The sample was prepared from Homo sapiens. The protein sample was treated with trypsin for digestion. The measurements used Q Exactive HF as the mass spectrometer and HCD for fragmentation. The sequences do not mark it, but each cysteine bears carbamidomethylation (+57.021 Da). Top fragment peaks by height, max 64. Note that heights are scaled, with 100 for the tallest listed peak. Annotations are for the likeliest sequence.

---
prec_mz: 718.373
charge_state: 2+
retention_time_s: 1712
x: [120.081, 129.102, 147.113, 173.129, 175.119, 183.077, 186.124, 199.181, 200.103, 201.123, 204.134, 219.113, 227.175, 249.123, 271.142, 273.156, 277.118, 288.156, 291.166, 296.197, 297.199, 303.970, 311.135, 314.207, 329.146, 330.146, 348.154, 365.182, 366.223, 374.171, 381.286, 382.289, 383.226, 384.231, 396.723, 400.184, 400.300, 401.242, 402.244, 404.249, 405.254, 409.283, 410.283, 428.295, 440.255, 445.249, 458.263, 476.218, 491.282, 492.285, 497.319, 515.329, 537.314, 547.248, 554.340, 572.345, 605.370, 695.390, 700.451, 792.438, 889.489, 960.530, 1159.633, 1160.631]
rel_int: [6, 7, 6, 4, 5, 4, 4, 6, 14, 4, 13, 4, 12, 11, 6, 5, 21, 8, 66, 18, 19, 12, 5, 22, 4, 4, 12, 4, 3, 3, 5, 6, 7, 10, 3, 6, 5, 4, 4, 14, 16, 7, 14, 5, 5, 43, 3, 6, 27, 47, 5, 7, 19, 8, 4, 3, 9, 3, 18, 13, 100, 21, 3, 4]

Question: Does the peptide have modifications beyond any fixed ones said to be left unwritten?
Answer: No, none.

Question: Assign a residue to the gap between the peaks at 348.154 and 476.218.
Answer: Difference 128.064, in line with glutamine (Q) (residue mass 128.059).

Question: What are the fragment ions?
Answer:
ion	m/z
y1	175.12
y4	440.26
y5	537.31
y7	695.39
y8	792.44
y8^2+	396.72
y9	889.49
y9^2+	445.25
y10	960.53
y12	1159.63
b2	277.12
b3	348.15
b4	476.22
b5	547.25
b3-H2O	330.15
a2	249.12
int(AQA)	271.14
int(EAQ-H2O)	311.14
int(EAQ)	329.15
int(EAQA)	400.18
immonium F	120.08
y12 isotope	1160.63

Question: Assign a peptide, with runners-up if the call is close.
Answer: FEAQAPPSAPPAPR, confident, 99%

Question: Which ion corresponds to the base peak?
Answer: The ion y9 accounts for m/z 889.489: the last 9 residues (PPSAPPAPR), charge 1+.

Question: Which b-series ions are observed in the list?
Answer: b2, b3, b4 and b5.

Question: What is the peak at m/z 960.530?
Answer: Assignment for m/z 960.530: y10, i.e. the last 10 residues (APPSAPPAPR), charge 1+.

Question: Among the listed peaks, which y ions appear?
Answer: y1, y4, y5, y7, y8, y9, y10 and y12.